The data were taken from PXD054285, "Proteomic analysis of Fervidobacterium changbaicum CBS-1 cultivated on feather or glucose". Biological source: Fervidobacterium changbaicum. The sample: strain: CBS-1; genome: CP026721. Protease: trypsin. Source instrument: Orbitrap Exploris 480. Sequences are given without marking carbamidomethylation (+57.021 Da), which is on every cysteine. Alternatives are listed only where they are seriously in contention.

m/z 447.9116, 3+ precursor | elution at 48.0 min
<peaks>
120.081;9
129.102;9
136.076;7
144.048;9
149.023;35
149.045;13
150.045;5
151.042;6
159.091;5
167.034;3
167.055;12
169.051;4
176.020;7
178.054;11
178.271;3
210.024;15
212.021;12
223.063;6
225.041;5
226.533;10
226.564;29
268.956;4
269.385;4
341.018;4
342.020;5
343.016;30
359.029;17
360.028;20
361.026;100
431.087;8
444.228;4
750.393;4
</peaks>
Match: KKYAEFLEWK - toss-up
Observed mass: 1340.713 Da
Peak annotations:
120.081,imm F
129.102,b2²⁺
136.076,imm Y
159.091,imm W
444.228,y3-H2O
750.393,b6-NH3